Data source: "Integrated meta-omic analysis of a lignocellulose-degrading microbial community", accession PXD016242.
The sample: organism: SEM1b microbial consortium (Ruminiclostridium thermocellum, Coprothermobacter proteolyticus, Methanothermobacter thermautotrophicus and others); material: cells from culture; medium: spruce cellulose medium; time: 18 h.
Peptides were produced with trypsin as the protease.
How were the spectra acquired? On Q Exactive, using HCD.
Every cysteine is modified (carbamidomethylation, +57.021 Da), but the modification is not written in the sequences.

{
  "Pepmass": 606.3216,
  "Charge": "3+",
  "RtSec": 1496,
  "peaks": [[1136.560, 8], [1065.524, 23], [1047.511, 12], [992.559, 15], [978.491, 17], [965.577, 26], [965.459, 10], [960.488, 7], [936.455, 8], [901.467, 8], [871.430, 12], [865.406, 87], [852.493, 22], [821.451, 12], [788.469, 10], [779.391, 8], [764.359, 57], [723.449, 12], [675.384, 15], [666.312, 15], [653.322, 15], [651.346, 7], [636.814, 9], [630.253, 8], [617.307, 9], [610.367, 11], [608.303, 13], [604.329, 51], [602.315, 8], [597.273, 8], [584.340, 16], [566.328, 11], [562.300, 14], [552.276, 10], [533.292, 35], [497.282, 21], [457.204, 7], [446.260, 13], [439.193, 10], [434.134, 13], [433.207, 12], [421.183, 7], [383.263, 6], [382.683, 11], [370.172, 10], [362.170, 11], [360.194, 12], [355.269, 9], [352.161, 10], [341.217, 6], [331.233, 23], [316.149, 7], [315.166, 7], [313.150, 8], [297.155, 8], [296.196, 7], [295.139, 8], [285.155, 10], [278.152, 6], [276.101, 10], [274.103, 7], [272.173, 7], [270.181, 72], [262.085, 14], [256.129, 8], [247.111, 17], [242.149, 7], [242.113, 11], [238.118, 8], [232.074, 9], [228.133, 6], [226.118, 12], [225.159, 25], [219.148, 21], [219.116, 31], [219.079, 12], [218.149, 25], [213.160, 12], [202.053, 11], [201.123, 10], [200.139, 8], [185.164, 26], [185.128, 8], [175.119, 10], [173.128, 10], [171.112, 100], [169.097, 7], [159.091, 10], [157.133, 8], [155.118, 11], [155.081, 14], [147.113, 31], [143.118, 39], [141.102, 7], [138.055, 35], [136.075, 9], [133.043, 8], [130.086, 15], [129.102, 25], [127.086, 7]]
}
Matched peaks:
| m/z | ion |
|---|---|
| 147.113 | y1+ +K |
| 218.149 | y2+ +A |
| 331.233 | y3+ +L |
| 446.260 | y4+ +D |
| 533.292 | y5+ +S |
| 604.329 | y6+ +A |
| 764.359 | y7+ +C |
| 382.683 | y7++ |
| 865.406 | y8+ +T |
| 433.207 | y8++ |
| 978.491 | y9+ +L |
| 1065.524 | y10+ +S |
| 1136.560 | y11+ +A |
| 617.307 | y12++ +P |
| 171.112 | b2+ +VA |
| 270.181 | b3+ +V |
| 383.263 | b4+ +I |
| 584.340 | b7+ +GSG |
| 129.102 | y1-H2O+ |
| 130.086 | y1-NH3+ |
| 200.139 | y2-H2O+ |
| 201.123 | y2-NH3+ |
| 960.488 | y9-H2O+ |
| 1047.511 | y10-H2O+ |
| 608.303 | y12-H2O++ |
| 636.814 | y13-H2O++ |
| 566.328 | b7-H2O+ |
| 821.451 | b10-H2O+ |
| 143.118 | a2+ |
| 355.269 | a4+ |
| 127.086 | int. GP-CO |
| 141.102 | int. PA-CO |
| 155.081 | int. GP |
| 157.133 | int. LA-CO |
| 169.097 | int. PA |
| 185.128 | int. LA |
| 185.164 | int. VI-CO |
| 213.160 | int. VI |
| 226.118 | int. GPA |
| 232.074 | int. CA |
| 238.118 | int. PAS-H2O |
| 242.113 | int. SGP |
| 256.129 | int. PAS |
| 262.085 | int. TC |
| 274.103 | int. ASD |
| 313.150 | int. SGPA |
| 315.166 | int. IGSG |
| 316.149 | int. SDL |
| 341.217 | int. AVIG |
| 434.134 | int. CASD |
| 133.043 | immonium C(cam) |
Assignment: VAVIGSGPASLTCASDLAK
Est. probability: 99%
Modifications: only the fixed ones | Error: +1.6 ppm | Explained intensity: 62% | Bond coverage: 15 of 18